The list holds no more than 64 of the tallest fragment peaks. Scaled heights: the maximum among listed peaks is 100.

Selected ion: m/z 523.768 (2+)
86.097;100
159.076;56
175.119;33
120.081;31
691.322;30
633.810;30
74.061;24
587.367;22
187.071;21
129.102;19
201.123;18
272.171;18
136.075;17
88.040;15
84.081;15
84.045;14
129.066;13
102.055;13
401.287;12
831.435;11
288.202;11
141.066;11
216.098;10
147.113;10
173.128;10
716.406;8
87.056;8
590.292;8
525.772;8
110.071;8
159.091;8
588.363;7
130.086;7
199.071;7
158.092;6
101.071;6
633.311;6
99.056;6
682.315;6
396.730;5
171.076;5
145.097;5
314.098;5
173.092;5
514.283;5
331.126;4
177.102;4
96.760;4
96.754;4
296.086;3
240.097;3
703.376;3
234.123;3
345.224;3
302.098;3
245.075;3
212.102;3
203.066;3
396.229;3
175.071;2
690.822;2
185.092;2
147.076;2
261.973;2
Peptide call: TNDEWIIR - near certain, 99%
Modifications: none; Calculated monoisotopic mass: 1045.5193 Da; Cleavages seen: 6 of 7; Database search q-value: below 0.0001; Source protein: 26S proteasome non-ATPase regulatory subunit 13 (TRIADDRAFT_64377, B3SC01); Protein positions: 234-241; Residues whose order the peaks leave open: T1-N2
Ion assignments:
- 86.10: imm(L/I)
- 175.12: y1
- 74.06: a1
- 587.37: y4
- 88.04: imm(D)
- 84.05: imm(E-H2O)
- 102.06: imm(E)
- 401.29: y3
- 831.44: y6
- 288.20: y2
- 216.10: b2
- 716.41: y5
- 87.06: imm(N)
- 159.09: imm(W)
- 199.07: b2-NH3
- 158.09: y1-NH3
- 314.10: b3-NH3
- 331.13: b3

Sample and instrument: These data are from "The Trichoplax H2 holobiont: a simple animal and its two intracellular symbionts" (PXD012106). Sample: Trichoplax sp. H2. Conditions of this sample: material: whole animals. Enzyme: trypsin. Precursors were fragmented using HCD; instrument: Q Exactive.